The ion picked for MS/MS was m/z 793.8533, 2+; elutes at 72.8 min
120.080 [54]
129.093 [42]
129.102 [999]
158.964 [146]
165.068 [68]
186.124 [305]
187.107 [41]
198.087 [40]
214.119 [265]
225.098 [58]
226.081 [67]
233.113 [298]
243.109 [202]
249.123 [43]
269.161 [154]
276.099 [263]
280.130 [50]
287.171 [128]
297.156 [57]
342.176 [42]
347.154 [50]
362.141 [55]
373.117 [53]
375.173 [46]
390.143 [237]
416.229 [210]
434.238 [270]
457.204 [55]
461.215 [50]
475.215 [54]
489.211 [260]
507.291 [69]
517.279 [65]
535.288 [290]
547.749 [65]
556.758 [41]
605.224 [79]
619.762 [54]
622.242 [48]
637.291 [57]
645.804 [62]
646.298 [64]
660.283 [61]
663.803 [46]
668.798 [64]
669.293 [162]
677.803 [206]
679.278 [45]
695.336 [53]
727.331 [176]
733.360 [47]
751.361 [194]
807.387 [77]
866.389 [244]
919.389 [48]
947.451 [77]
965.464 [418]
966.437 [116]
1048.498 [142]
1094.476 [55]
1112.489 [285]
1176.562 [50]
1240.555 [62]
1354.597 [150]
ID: GTKFTSEDVM(+15.99)QNVD [99%]
PTMs: oxidation on M10 | Elemental formula: C65H103N17O27S | Bonds covered: 10 of 13 | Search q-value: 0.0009 | Precursor neutral mass: 1585.692 Da
Annotation: 965.464 b9+; 186.124 NV-CO internal; 233.113 y2+; 535.288 b5+; 1112.489 b10+; 434.238 b4+; 214.119 NV internal; 276.099 M(+15.99)Q internal; 489.211 VM(+15.99)QN internal; 866.389 b8+; 390.143 M(+15.99)QN internal; 416.229 b4-H2O+; 677.803 b12++; 243.109 QN internal; 751.361 b7+; 727.331 b13++; 669.293 b12-NH3++; 269.161 b3-H2O+; 1354.597 b12+; 1048.498 b10-CH4SO+; 287.171 b3+; 605.224 y5-NH3+; 947.451 b9-H2O+; 507.291 a5+; 517.279 b5-H2O+; 547.749 b10-H2O++; 668.798 b12-H2O++; 1240.555 b11+; 457.204 y4-H2O+; 1094.476 b10-H2O+; 362.141 DVM(+15.99) internal; 475.215 y4+; 120.080 imm(F); 347.154 y3+; 622.242 y5+; 733.360 b7-H2O+; 375.173 VM(+15.99)Q internal; 249.123 FT internal; 342.176 QNV internal; 556.758 b10++

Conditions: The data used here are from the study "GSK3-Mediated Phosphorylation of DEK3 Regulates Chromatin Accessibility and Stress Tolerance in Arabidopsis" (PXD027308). organism=Arabidopsis thaliana. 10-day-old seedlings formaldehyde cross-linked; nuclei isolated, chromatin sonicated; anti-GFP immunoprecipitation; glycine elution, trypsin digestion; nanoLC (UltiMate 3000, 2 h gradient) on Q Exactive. The sample: material: seedling nuclei; time: 10 days old; genotype: DEK3 T313D-GFP (phospho-mimic); treatment: GFP immunoprecipitation; extract: anti-GFP pull-down of cross-linked nuclear extract. Enzymatic digestion was performed using trypsin. Instrument = Q Exactive; fragmentation = HCD.